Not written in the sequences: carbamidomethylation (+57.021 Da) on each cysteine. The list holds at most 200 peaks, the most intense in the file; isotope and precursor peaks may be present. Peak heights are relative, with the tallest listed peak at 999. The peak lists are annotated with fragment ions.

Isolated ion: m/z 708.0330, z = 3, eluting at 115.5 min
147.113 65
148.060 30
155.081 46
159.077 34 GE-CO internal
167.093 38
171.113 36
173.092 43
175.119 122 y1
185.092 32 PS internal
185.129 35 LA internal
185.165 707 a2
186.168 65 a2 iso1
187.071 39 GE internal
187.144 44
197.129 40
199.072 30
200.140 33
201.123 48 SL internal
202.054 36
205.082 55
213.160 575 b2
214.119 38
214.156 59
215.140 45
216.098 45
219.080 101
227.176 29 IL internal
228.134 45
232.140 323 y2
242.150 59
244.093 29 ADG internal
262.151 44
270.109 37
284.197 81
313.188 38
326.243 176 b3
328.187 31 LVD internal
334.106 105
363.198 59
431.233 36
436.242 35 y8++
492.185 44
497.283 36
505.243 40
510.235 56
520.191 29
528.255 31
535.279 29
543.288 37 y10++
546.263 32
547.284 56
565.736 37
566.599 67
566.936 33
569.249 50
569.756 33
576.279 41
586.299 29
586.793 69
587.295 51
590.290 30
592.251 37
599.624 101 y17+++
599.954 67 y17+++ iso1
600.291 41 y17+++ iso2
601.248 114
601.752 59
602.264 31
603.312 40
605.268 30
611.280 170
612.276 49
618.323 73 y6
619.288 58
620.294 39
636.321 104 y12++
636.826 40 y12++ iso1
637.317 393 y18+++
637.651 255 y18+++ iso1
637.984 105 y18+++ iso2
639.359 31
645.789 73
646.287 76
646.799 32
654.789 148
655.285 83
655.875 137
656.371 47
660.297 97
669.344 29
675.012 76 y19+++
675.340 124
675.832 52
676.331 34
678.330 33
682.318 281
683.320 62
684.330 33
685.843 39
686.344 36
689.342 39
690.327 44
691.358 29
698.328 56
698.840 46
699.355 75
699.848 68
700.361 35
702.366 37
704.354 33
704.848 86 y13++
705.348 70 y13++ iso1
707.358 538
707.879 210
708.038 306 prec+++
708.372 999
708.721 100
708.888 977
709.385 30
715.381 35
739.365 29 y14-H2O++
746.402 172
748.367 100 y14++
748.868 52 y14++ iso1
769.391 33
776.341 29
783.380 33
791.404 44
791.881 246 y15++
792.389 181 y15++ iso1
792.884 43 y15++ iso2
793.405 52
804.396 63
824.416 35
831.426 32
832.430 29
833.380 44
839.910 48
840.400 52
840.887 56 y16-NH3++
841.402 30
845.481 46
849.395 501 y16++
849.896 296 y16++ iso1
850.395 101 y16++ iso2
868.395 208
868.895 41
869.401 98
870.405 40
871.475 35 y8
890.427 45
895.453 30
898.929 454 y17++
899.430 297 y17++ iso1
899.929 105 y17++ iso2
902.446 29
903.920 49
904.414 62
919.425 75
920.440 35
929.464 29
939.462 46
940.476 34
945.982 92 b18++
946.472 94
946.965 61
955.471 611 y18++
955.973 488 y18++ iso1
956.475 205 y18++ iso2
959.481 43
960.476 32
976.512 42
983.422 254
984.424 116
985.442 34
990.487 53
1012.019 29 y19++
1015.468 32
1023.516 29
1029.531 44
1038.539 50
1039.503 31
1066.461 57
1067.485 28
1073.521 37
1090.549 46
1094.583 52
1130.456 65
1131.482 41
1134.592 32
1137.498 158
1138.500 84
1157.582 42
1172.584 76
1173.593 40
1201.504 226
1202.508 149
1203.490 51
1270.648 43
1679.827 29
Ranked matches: {"VILVDSSHGEVDRPSLADGR": "99%"}
PTMs: none
Molecular formula: C89H148N28O32
Monoisotopic mass: 2121.0814 Da
Bonds covered: 13 of 19
Likely co-fragmented peptide: AAALNMVPTTTGAAK (2+), giving y1 147.113, b3 214.119, y8 746.402, y10 976.512, y11 1090.549, b14 1270.648

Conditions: The proteins were cleaved with trypsin. MS2 spectra: HCD, acquired on Q Exactive.